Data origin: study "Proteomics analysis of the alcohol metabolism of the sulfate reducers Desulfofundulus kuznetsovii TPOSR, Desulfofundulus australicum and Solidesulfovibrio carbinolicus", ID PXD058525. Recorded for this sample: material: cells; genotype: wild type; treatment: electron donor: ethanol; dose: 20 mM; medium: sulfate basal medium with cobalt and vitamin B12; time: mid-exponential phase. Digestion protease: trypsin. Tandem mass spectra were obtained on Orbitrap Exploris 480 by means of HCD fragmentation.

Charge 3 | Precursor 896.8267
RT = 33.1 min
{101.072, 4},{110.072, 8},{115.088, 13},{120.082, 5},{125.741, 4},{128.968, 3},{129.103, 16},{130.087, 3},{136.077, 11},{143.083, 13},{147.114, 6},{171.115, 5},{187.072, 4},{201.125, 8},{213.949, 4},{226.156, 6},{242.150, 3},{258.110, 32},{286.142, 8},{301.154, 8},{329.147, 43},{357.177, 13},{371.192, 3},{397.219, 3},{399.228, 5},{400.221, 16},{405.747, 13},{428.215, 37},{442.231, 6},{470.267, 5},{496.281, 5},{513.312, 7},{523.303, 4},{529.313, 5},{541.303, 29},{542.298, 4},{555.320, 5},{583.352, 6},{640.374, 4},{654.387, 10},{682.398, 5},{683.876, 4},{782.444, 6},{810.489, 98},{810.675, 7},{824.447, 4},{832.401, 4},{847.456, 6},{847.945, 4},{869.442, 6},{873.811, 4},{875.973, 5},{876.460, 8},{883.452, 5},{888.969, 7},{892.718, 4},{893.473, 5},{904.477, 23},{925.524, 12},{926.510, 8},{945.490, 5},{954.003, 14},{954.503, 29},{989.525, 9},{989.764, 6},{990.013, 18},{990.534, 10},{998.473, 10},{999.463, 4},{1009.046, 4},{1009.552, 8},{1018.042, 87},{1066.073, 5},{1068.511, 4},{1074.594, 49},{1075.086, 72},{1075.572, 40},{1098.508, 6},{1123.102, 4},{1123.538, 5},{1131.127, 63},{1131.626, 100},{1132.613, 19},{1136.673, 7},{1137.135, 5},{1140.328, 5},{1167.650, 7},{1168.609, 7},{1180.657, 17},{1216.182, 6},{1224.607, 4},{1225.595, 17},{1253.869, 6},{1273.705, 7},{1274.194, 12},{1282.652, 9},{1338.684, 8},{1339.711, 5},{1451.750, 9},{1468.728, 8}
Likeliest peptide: AADAVLLGAVGGPKWDEIDPAIRPEK (high, 99%)
Modified residues: none; Molecular formula: C121H194N32O37; Mass error: +11.2 ppm; Protein match: 3-isopropylmalate dehydrogenase (leuB, A0A4P6HS71); Residues: 65-90; Precursor neutral mass: 2687.458 Da
What each peak is: 147.114: y1 | 529.313: y4 | 810.489: y7 | 405.747: y7^2 | 925.524: y8 | 1167.650: y10 | 1282.652: y11 | 847.456: y14^2 | 875.973: y15^2 | 904.477: y16^2 | 954.003: y17^2 | 989.525: y18^2 | 1018.042: y19^2 | 1074.594: y20^2 | 1131.127: y21^2 | 1180.657: y22^2 | 1216.182: y23^2 | 1273.705: y24^2 | 143.083: b2 | 258.110: b3 | 329.147: b4 | 428.215: b5 | 541.303: b6 | 654.387: b7 | 782.444: b9 | 129.103: y1-H2O | 130.087: y1-NH3 | 1451.750: y12-NH3 | 945.490: y17-NH3^2 | 1009.046: y19-H2O^2 | 1066.073: y20-NH3^2 | 115.088: a2 | 301.154: a4 | 400.221: a5 | 171.115: int(AV) | 187.072: int(AD) | 226.156: int(PK) | 242.150: int(LGA) | 286.142: int(DAV) | 357.177: int(ADAV) | 399.228: int(DAVL) | 954.503: y17^2 isotope | 1009.552: y19-H2O^2 isotope | 1131.626: y21^2 isotope